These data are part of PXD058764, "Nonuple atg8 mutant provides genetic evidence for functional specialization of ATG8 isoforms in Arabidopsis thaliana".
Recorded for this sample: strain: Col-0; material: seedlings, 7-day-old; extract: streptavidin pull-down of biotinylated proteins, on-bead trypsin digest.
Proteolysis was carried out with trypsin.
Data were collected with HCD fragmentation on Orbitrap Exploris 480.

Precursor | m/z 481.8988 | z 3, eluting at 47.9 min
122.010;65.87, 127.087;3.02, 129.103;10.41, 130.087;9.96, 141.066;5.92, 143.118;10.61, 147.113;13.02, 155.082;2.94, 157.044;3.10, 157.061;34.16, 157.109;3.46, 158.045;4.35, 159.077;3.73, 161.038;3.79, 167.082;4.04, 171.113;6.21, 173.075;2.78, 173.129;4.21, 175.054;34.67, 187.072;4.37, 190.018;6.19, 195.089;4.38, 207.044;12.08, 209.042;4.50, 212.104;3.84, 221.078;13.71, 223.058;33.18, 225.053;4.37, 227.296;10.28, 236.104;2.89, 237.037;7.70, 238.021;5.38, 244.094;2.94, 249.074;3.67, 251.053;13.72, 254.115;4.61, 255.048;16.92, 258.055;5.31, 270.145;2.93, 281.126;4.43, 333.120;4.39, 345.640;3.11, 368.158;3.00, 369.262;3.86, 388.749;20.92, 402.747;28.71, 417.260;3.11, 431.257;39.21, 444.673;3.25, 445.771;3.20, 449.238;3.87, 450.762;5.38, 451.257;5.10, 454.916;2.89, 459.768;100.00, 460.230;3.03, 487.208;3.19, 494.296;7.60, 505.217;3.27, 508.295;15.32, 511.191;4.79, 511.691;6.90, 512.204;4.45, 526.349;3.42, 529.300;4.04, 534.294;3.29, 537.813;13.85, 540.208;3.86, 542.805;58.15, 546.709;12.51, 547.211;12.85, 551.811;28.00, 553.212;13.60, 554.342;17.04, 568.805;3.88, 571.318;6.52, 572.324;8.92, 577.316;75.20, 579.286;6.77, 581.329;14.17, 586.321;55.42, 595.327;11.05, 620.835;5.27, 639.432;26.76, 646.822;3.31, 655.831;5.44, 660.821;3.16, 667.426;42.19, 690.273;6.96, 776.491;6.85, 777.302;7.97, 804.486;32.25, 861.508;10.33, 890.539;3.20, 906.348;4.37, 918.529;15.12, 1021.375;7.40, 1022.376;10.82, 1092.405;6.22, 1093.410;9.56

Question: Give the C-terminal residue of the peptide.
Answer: Residue: serine (S).

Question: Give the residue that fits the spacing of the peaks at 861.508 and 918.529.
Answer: It works out to 57.021, which fits glycine (G) (residue mass 57.021).

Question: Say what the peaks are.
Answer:
127.087,int. GP-CO
143.118,int. LG-CO
155.082,int. GP
171.113,int. LG
195.089,int. HG
212.104,int. GGP
237.037,y2-H2O
255.048,y2
369.262,b3
402.747,b7++
431.257,b8++
450.762,b9-H2O++
451.257,b9-NH3++
459.768,b9++
508.295,b10++
526.349,a5
542.805,b11-H2O++
551.811,b11++
554.342,b5
586.321,b12-H2O++
595.327,b12++
639.432,a6
660.821,b13-H2O++
667.426,b6
776.491,a7
804.486,b7
861.508,b8
890.539,a9
918.529,b9

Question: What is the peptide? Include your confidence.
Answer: RVLGQLHGGPSSC(mmts)S
Confidence: secure
Alternatives: -

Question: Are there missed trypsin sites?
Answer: 1, located after R1.